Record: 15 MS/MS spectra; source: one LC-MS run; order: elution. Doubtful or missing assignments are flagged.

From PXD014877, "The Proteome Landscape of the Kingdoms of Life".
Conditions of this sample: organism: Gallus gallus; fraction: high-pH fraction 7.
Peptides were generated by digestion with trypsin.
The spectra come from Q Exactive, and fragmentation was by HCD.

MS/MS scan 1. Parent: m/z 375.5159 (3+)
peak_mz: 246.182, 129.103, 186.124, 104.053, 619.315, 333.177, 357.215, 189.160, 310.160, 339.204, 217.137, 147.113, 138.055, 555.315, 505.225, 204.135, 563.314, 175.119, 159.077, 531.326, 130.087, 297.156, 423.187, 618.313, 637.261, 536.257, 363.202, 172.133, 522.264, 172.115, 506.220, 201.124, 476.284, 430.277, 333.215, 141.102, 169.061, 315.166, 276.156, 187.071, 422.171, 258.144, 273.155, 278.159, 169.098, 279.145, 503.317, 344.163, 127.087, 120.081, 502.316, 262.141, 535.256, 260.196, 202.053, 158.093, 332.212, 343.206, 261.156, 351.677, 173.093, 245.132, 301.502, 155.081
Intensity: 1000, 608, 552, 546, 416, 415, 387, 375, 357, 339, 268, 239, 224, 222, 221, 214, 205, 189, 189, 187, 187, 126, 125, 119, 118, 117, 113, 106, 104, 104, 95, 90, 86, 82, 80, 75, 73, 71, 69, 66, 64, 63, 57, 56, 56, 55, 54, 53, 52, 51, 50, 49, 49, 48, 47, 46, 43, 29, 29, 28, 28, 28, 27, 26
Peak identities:
147.113 → y1 +K
262.141 → y2 +D
505.225 → y4 +QD
618.313 → y5 +I
201.124 → b2 +TV
506.220 → b5 +ASM[+15.9949]
619.315 → b6 +I
129.103 → y1-H2O
130.087 → y1-NH3
555.315 → b6-CH4SO
104.053 → Imm-M
Candidate peptides:
#1 TVASM[+15.9949]IQDDK at M+1 (0.95)

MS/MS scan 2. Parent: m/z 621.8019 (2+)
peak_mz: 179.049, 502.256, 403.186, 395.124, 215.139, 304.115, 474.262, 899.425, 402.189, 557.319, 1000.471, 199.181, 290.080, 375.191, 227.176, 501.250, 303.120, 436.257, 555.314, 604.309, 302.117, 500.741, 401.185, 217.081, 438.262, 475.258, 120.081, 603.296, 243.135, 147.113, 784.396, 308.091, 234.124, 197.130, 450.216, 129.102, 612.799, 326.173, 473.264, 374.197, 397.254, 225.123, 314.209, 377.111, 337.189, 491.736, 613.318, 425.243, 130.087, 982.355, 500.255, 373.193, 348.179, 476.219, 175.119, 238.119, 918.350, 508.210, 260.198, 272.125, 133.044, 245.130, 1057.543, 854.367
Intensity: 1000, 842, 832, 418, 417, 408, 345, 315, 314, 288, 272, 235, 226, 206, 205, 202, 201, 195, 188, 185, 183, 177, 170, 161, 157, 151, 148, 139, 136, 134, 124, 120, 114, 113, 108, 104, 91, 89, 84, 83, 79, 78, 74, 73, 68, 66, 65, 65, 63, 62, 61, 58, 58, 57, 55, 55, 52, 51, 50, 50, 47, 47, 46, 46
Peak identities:
147.113 → y1 +K
260.198 → y2 +L
397.254 → y3 +H
784.396 → y7
899.425 → y8 +D
450.216 → y8²⁺
1000.471 → y9 +T
500.741 → y9²⁺
243.135 → b2 +EL
129.102 → y1-H2O
130.087 → y1-NH3
491.736 → y9-H2O²⁺
225.123 → b2-H2O
326.173 → b3-H2O
215.139 → a2
612.799 → prec-H2O²⁺
Candidate peptides:
#1 ELTDGNSEHLK (0.99)

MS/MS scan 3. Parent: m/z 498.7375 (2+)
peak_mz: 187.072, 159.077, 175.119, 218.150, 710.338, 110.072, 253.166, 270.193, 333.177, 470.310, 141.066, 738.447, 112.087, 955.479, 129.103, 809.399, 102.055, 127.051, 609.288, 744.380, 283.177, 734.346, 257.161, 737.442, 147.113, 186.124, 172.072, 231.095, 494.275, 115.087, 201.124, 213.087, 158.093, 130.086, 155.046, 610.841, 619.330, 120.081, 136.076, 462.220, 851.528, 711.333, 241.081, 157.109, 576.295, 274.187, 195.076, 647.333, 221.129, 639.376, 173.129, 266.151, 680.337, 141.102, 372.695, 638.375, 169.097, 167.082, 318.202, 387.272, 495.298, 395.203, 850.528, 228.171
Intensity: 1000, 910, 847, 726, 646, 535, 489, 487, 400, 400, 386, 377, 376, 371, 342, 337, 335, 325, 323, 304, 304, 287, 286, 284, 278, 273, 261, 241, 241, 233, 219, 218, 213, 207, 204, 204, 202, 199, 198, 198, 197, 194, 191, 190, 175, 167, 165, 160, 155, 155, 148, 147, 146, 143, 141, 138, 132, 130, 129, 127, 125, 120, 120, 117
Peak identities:
147.113 → y1 +K
218.150 → y2 +A
333.177 → y3 +D
462.220 → y4 +E
609.288 → y5 +F
710.338 → y6 +T
809.399 → y7 +V
187.072 → b2 +GE
129.103 → y1-H2O
130.086 → y1-NH3
201.124 → y2-NH3
159.077 → a2
102.055 → Imm-E
120.081 → Imm-F
Candidate peptides:
#1 GEVTFEDAK at M+1 (0.99)

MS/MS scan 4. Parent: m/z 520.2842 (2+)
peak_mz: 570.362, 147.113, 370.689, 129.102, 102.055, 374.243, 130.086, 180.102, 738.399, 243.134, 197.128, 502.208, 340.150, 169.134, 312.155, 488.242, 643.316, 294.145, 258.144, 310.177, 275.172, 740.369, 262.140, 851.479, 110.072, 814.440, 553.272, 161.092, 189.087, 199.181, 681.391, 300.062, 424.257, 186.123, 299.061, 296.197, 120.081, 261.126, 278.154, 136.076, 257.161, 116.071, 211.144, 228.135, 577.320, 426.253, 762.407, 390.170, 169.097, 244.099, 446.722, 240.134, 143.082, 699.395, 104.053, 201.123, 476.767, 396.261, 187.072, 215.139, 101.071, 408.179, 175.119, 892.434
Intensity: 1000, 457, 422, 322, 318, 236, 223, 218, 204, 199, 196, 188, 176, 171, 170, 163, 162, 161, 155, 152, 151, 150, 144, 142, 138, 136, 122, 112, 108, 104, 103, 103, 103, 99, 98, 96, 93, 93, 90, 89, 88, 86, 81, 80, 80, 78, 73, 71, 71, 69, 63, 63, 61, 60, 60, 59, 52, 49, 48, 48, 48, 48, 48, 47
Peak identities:
147.113 → y1 +K
278.154 → y2 +M
738.399 → y5 +K[+57.0215]FQ
851.479 → y6 +I
476.767 → y7²⁺ +T
189.087 → b2 +ST
762.407 → b6
129.102 → y1-H2O
130.086 → y1-NH3
261.126 → y2-NH3
161.092 → a2
101.071 → Imm-Q
104.053 → Imm-M
120.081 → Imm-F
Candidate peptides:
#1 STIK[+57.0215]FQMK (0.75)
#2 something unlisted (0.25)

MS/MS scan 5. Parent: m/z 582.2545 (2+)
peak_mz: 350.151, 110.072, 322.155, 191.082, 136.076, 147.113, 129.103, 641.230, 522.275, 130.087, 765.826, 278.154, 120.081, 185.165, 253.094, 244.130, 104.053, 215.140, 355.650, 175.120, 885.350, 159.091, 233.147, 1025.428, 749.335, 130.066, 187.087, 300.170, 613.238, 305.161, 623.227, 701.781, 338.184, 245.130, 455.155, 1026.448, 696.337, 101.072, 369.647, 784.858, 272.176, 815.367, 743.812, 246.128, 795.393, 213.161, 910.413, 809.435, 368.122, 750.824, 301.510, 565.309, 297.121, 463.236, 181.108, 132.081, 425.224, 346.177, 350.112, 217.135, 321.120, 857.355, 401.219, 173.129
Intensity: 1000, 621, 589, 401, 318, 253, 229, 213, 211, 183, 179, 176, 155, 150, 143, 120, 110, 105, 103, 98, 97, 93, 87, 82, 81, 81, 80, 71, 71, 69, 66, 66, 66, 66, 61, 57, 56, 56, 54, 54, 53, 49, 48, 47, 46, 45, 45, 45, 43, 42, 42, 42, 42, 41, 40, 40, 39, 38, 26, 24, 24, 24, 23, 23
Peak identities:
147.113 → y1 +K
278.154 → y2 +M
425.224 → y3 +F
522.275 → y4 +P
795.393 → y6 +SW
910.413 → y7 +D
1025.428 → y8 +D
253.094 → b2 +HD
368.122 → b3 +D
455.155 → b4 +S
641.230 → b5 +W
321.120 → b5²⁺
369.647 → b6²⁺ +P
885.350 → b7 +F
129.103 → y1-H2O
130.087 → y1-NH3
350.112 → b3-H2O
623.227 → b5-H2O
613.238 → a5
857.355 → a7
104.053 → Imm-M
110.072 → Imm-H
120.081 → Imm-F
159.091 → Imm-W
Candidate peptides:
#1 HDDSWPFMK at M+1 (0.99)

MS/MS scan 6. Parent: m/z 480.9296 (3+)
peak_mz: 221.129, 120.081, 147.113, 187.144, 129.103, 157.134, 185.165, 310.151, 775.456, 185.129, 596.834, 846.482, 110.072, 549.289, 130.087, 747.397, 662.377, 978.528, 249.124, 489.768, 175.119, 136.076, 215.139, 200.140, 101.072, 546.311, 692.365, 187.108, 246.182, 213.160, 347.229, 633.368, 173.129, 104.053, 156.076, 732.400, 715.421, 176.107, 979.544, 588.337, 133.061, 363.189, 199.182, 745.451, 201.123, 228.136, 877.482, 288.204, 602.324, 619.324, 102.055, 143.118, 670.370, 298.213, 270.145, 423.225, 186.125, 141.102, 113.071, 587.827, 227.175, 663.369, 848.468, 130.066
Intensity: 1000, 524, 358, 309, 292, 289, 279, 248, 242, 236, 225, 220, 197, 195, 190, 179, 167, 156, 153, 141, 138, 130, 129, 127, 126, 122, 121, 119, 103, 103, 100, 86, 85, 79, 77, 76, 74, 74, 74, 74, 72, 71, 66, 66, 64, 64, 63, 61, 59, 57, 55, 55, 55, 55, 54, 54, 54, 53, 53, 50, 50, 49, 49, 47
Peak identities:
147.113 → y1 +K
246.182 → y2 +V
347.229 → y3 +T
692.365 → y6 +DMV
877.482 → y7 +K[+57.0215]
978.528 → y8 +T
489.768 → y8²⁺
546.311 → y9²⁺ +L
596.834 → y10²⁺ +T
670.370 → y11²⁺ +F
249.124 → b2 +TF
129.103 → y1-H2O
130.087 → y1-NH3
215.139 → y4-NH3²⁺
587.827 → y10-H2O²⁺
732.400 → b6-NH3
221.129 → a2
173.129 → int. VT-CO
201.123 → int. VT
104.053 → Imm-M
120.081 → Imm-F
Candidate peptides:
#1 TFTLTK[+57.0215]DMVTVK (0.75)
#2 something unlisted (0.25)

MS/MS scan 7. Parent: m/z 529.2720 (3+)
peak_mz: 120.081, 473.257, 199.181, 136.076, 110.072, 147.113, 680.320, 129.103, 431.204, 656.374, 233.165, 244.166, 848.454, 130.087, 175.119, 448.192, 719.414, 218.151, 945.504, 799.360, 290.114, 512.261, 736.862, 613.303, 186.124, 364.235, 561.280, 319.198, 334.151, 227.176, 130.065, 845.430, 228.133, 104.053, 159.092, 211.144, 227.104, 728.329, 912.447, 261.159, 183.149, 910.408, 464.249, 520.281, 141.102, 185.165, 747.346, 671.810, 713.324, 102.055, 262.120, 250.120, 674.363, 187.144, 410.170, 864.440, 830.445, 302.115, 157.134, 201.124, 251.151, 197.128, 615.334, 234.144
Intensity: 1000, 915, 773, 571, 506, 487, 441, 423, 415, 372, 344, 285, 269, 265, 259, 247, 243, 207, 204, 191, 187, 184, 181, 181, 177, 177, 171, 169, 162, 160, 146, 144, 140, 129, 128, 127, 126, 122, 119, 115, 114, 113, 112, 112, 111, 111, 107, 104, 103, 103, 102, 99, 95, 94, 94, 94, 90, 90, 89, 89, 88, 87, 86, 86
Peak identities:
147.113 → y1 +K
218.151 → y2 +A
319.198 → y3 +T
613.303 → y5 +YM
728.329 → y6 +D
799.360 → y7 +A
912.447 → y8 +I
680.320 → y12²⁺
736.862 → y13²⁺ +I
227.176 → b2 +LI
674.363 → b6
129.103 → y1-H2O
130.087 → y1-NH3
201.124 → y2-NH3
671.810 → y12-NH3²⁺
199.181 → a2
334.151 → int. VD[-18.0106]H
448.192 → int. VD[-18.0106]HN
104.053 → Imm-M
110.072 → Imm-H
136.076 → Imm-Y
Candidate peptides:
#1 LIVD[-18.0106]HNIADYMTAK (0.85)
#2 something unlisted (0.15)

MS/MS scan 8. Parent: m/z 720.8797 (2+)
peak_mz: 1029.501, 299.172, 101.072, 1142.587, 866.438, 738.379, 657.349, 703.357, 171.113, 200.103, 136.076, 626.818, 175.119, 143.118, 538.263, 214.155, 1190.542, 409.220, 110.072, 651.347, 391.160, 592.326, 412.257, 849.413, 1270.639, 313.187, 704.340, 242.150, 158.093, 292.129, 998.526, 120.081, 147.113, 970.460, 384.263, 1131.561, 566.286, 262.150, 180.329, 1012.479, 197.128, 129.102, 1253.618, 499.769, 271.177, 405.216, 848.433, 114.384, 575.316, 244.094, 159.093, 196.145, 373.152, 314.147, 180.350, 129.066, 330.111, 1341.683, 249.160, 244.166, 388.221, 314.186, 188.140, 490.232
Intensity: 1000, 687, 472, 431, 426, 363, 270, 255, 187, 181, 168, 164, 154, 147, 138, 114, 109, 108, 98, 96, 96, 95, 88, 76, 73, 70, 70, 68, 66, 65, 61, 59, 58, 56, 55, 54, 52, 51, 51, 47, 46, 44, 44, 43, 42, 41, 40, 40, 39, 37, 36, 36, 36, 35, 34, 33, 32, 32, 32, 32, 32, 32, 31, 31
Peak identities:
175.119 → y1 +R
262.150 → y2 +S
409.220 → y3 +F
538.263 → y4 +E
651.347 → y5 +I
738.379 → y6 +S
866.438 → y7 +Q
1029.501 → y8 +Y
1142.587 → y9 +I
1270.639 → y10 +Q
1341.683 → y11 +A
171.113 → b2 +VA
299.172 → b3 +Q
412.257 → b4 +I
575.316 → b5 +Y
158.093 → y1-NH3
848.433 → y7-H2O
849.413 → y7-NH3
1012.479 → y8-NH3
1253.618 → y10-NH3
626.818 → y10-H2O²⁺
143.118 → a2
271.177 → a3
384.263 → a4
200.103 → int. AQ
214.155 → int. QI-CO
242.150 → int. QI
292.129 → int. YQ
313.187 → int. AQI
405.216 → int. QIY
101.072 → Imm-Q
120.081 → Imm-F
136.076 → Imm-Y
Candidate peptides:
#1 VAQIYQSIEFSR (0.99)

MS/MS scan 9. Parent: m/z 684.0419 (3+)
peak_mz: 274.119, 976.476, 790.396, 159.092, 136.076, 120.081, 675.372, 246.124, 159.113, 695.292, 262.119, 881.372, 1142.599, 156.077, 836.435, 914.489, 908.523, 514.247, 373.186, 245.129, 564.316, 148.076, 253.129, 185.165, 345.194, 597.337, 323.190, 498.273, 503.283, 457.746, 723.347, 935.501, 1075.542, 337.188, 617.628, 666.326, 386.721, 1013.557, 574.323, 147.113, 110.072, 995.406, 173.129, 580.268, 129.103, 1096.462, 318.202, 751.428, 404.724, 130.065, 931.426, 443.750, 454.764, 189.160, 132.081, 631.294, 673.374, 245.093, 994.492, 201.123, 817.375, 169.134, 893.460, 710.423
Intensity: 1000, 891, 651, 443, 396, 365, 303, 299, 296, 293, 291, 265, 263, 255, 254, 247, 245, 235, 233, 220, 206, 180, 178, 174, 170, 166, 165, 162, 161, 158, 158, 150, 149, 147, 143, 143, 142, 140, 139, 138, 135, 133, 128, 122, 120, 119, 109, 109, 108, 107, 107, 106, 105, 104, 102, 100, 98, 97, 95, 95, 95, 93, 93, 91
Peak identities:
156.077 → y1 +H
498.273 → y5
597.337 → y6 +V
710.423 → y7 +I
908.523 → y9 +PT
454.764 → y9²⁺
751.428 → b7
914.489 → b8 +Y
457.746 → b8²⁺
1013.557 → b9 +V
1142.599 → b10 +E
185.165 → a2
110.072 → Imm-H
136.076 → Imm-Y
Candidate peptides:
#1 VINRPGNYVEPTIVTGLAH (0.90)

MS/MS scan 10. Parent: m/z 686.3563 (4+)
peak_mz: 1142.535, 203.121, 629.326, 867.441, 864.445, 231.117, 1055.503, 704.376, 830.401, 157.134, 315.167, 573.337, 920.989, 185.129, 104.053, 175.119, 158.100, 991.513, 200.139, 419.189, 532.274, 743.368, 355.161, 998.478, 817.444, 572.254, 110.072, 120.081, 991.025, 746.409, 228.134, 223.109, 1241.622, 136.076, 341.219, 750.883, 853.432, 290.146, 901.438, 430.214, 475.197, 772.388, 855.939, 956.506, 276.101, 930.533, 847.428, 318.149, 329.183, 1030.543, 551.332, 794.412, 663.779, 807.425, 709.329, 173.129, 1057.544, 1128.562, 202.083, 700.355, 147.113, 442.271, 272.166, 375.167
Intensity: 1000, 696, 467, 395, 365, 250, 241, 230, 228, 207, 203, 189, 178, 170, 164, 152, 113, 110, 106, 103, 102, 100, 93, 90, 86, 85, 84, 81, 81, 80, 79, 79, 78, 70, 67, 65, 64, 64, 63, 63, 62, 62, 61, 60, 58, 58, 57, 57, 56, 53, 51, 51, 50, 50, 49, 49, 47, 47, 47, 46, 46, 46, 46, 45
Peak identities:
175.119 → y1 +R
290.146 → y2 +D
419.189 → y3 +E
532.274 → y4 +L
629.326 → y5 +P
315.167 → y5²⁺
743.368 → y6 +N
830.401 → y7 +S
901.438 → y8 +A
1128.562 → y10 +NL
185.129 → b2 +LA
794.412 → b8
700.355 → b14²⁺
750.883 → b15²⁺ +T
807.425 → b16²⁺ +I
864.445 → b17²⁺ +N
920.989 → b18²⁺ +L
956.506 → b19²⁺ +A
855.939 → b17-NH3²⁺
991.025 → b20-H2O²⁺
991.513 → b20-NH3²⁺
157.134 → a2
329.183 → int. TIN
341.219 → int. INL
110.072 → Imm-H
Candidate peptides:
#1 LASALSHNPNSGLHTINLASNPLEDR at M+1 (0.99)

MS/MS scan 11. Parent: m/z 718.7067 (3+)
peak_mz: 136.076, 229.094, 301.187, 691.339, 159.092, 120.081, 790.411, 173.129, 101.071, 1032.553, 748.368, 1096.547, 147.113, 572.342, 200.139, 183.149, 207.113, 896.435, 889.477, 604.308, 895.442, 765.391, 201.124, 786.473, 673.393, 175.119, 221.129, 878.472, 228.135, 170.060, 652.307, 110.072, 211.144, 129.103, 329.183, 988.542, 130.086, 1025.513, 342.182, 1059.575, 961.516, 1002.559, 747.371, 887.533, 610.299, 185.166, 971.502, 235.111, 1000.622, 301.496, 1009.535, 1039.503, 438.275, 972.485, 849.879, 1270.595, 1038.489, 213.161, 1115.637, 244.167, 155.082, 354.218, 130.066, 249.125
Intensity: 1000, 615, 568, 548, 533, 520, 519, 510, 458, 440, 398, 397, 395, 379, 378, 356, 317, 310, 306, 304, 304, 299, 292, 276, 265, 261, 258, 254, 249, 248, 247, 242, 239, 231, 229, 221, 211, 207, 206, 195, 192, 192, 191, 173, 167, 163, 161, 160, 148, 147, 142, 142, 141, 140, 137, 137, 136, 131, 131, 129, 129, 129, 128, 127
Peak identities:
147.113 → y1 +K
604.308 → y6
691.339 → y7 +S
790.411 → y8 +V
889.477 → y9 +V
1002.559 → y10 +L
1115.637 → y11 +I
201.124 → b2 +SL
329.183 → b3 +Q
129.103 → y1-H2O
130.086 → y1-NH3
200.139 → y2-H2O
173.129 → a2
301.187 → a3
101.071 → Imm-Q
136.076 → Imm-Y
Candidate peptides:
#1 SLQYSSTGDVILVVSGNSQAK at M+1 (0.90)

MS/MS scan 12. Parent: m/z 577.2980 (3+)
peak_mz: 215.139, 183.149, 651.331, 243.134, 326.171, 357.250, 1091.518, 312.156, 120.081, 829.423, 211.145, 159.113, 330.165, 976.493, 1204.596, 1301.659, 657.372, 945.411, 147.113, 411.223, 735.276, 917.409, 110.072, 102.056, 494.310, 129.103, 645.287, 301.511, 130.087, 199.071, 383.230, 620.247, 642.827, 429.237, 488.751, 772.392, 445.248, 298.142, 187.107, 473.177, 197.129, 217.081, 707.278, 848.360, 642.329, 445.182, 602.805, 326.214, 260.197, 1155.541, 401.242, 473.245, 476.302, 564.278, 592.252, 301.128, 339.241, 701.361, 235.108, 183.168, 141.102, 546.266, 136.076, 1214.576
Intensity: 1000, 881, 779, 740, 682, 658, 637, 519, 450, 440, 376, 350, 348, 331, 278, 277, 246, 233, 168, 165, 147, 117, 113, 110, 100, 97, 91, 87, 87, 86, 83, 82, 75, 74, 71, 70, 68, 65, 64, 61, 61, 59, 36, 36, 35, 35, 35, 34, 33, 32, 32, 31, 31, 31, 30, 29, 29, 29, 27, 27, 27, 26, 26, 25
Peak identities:
147.113 → y1 +K
260.197 → y2 +L
357.250 → y3 +P
494.310 → y4 +H
657.372 → y5 +Y
772.392 → y6 +D
829.423 → y7 +G
976.493 → y8 +F
488.751 → y8²⁺
1091.518 → y9 +D
546.266 → y9²⁺
1204.596 → y10 +L
602.805 → y10²⁺
1301.659 → y11 +P
651.331 → y11²⁺
243.134 → b2 +LE
330.165 → b3 +S
429.237 → b4 +V
129.103 → y1-H2O
130.087 → y1-NH3
339.241 → y3-H2O
476.302 → y4-H2O
642.329 → y11-H2O²⁺
312.156 → b3-H2O
411.223 → b4-H2O
215.139 → a2
401.242 → a4
159.113 → int. SV-CO
183.149 → int. PL-CO
187.107 → int. SV
197.129 → int. VP
199.071 → int. ES-H2O
211.145 → int. PL
217.081 → int. ES
301.128 → int. YH
326.171 → int. PLD
473.177 → int. GDYH
645.287 → int. PLDFGD
102.056 → Imm-E
110.072 → Imm-H
120.081 → Imm-F
136.076 → Imm-Y
Candidate peptides:
#1 LESVPLDFGDYHPLK (0.99)

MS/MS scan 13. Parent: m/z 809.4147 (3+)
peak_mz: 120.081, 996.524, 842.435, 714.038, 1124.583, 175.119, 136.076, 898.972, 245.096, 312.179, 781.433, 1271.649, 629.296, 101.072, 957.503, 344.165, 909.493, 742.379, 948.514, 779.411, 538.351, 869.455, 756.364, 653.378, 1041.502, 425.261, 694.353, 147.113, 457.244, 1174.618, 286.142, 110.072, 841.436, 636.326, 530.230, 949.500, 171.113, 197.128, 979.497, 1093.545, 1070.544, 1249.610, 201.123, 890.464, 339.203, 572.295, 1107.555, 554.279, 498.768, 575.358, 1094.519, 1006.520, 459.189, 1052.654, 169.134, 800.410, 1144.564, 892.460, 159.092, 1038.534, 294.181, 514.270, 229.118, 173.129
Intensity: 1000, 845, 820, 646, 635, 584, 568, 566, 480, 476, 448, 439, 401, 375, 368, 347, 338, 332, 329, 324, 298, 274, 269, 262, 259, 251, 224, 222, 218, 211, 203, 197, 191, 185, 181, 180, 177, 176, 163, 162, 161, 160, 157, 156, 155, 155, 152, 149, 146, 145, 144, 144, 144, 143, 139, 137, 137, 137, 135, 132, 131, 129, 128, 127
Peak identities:
175.119 → y1 +R
312.179 → y2 +H
425.261 → y3 +L
538.351 → y4 +L
653.378 → y5 +D
781.433 → y6 +Q
909.493 → y7 +Q
996.524 → y8 +S
498.768 → y8²⁺
1124.583 → y9 +Q
1271.649 → y10 +F
636.326 → y10²⁺
842.435 → y15²⁺
898.972 → y16²⁺ +L
948.514 → y17²⁺ +V
1070.544 → y19²⁺ +PM[+15.9949]
714.038 → y19³⁺
171.113 → b2 +LG
286.142 → b3 +D
530.230 → b5 +PM[+15.9949]
629.296 → b6 +V
742.379 → b7 +L
1041.502 → b11
892.460 → y7-NH3
979.497 → y8-NH3
1107.555 → y9-NH3
554.279 → y9-NH3²⁺
890.464 → y16-NH3²⁺
201.123 → int. DL-CO
229.118 → int. DL
245.096 → int. PM[+15.9949]
344.165 → int. PM[+15.9949]V
459.189 → int. DPM[+15.9949]V
514.270 → int. PM[+15.9949]VLG
101.072 → Imm-Q
110.072 → Imm-H
120.081 → Imm-F
Candidate peptides:
#1 LGDPM[+15.9949]VLGGGQLFQSQQDLLHR at M+1 (0.99)

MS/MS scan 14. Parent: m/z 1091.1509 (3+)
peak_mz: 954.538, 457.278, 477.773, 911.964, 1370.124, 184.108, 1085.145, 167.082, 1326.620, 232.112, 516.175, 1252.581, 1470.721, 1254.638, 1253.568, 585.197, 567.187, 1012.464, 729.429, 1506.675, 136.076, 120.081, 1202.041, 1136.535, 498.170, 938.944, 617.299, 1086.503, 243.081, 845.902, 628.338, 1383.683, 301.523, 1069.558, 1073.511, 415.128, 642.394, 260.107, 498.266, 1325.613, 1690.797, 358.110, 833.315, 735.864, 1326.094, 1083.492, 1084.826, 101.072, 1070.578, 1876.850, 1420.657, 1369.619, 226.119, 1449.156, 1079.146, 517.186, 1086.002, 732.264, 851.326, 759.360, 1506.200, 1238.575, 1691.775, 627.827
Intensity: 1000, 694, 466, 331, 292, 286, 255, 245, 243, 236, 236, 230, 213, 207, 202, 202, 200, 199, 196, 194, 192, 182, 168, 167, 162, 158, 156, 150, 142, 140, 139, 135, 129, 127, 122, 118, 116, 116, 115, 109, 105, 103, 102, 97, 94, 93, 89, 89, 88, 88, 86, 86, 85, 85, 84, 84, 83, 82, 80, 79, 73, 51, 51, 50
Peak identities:
457.278 → y4
642.394 → y6 +GK
729.429 → y7 +S
954.538 → y9 +PQ
477.773 → y9²⁺
1069.558 → y10 +D
1254.638 → y12 +GQ
627.827 → y12²⁺
1383.683 → y13 +E
1470.721 → y14 +S
735.864 → y14²⁺
1690.797 → y16 +GY
845.902 → y16²⁺
1876.850 → y18 +GE
938.944 → y18²⁺
1012.464 → y19²⁺ +F
1086.002 → y20²⁺ +F
1136.535 → y21²⁺ +T
1202.041 → y22²⁺ +M
1252.581 → y23²⁺ +T
1326.094 → y24²⁺ +F
1369.619 → y25²⁺ +S
1506.200 → y28²⁺ +DGT
260.107 → b2 +QM
243.081 → b2-NH3
358.110 → b3-NH3
415.128 → b4-NH3
516.175 → b5-NH3
851.326 → b8-NH3
101.072 → a1
232.112 → a2
1084.826 → prec-H2O³⁺
1085.145 → prec-NH3³⁺
226.119 → int. PQ
498.266 → int. PQSGK
120.081 → Imm-F
136.076 → Imm-Y
1086.503 → y20²⁺ M+1
1370.124 → y25²⁺ M+1
Candidate peptides:
#1 QMDGTSFTMTFFGEGYSEGQDPQSGKPNVK at M+1 (0.98)

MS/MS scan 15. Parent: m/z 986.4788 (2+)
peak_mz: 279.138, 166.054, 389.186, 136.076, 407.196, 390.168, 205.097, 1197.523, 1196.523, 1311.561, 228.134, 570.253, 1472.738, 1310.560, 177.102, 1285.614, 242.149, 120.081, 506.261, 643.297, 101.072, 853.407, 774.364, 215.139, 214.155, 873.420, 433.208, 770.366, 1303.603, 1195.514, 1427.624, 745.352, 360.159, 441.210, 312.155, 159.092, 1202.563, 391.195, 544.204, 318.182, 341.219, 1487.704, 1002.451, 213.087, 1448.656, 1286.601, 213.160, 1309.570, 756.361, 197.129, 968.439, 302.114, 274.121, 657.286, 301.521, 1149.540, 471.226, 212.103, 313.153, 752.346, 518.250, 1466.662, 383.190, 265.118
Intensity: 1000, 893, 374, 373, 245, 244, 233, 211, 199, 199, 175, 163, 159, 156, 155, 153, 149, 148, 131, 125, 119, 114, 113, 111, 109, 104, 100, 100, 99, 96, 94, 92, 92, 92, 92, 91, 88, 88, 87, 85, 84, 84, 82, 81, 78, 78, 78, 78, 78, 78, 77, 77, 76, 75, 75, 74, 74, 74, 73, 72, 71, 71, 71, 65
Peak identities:
166.054 → y1 +M[+15.9949]
279.138 → y2 +L
407.196 → y3 +Q
506.261 → y4 +V
770.366 → y6 +TY
205.097 → b2 +GF
318.182 → b3 +L
433.208 → b4 +D
745.352 → b7 +PNT
873.420 → b8 +Q
1002.451 → b9 +E
1202.563 → b11 +SL
1303.603 → b12 +T
1466.662 → b13 +Y
215.139 → y2-CH4SO
389.186 → y3-H2O
390.168 → y3-NH3
1285.614 → b12-H2O
1286.601 → b12-NH3
1448.656 → b13-H2O
177.102 → a2
212.103 → int. PN
213.087 → int. DP
214.155 → int. QL-CO
228.134 → int. VQ
242.149 → int. QL
265.118 → int. TY
313.153 → int. PNT
341.219 → int. VQL
391.195 → int. YVQ
441.210 → int. PNTQ
570.253 → int. PNTQE
657.286 → int. PNTQES
101.072 → Imm-Q
120.081 → Imm-F
136.076 → Imm-Y
Candidate peptides:
#1 GFLDPNTQESLTYVQLM[+15.9949] (0.90)